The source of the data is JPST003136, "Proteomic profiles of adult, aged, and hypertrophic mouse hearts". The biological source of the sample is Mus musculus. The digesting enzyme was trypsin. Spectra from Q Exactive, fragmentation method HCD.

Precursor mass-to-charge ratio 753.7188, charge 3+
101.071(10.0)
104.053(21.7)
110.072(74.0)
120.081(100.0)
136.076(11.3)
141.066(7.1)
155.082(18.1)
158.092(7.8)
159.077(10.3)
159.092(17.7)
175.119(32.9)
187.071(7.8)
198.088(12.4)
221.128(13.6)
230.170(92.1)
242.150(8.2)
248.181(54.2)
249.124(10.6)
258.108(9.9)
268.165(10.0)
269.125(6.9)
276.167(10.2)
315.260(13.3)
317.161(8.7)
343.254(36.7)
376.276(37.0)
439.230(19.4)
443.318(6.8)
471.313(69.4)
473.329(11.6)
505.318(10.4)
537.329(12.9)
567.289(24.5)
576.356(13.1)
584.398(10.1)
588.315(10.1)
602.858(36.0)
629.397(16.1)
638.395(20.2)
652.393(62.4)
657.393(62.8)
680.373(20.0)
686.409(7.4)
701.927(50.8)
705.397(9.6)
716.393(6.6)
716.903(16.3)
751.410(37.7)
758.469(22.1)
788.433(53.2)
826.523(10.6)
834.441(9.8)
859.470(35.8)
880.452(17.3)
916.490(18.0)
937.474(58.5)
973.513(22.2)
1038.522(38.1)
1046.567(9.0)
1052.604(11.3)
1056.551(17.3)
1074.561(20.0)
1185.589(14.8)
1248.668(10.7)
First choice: (tmt)-LQWMAGGTFTGEALQYTR
P(correct): 99%
Other possibilities: none found
Theoretical neutral mass: 2258.1357 Da
Protein match: Collagen alpha-1(VI) chain (Col6a1, Q04857)
Neutral mass: 2258.135 Da
Order not shown by the fragments: none
Explained peaks: 175.119 (y1), 276.167 (y2), 439.230 (y3), 567.289 (y4), 680.373 (y5), 751.410 (y6), 880.452 (y7), 937.474 (y8), 1038.522 (y9), 1185.589 (y10), 343.254 (b1), 471.313 (b2), 657.393 (b3), 788.433 (b4), 859.470 (b5), 916.490 (b6), 973.513 (b7), 1074.561 (b8), 158.092 (y1-17), 1056.551 (b8-18), 315.260 (a1), 443.318 (a2), 629.397 (a3), 1046.567 (a8), 141.066 (internal-GT-18), 159.077 (internal-GT), 187.071 (internal-GE), 221.128 (internal-TF-28), 242.150 (internal-LQ), 249.124 (internal-TF), 258.108 (internal-GEA), 101.071 (Imm-Q), 104.053 (Imm-M), 120.081 (Imm-F), 136.076 (Imm-Y), 159.092 (Imm-W), 230.170 (cleaved tag)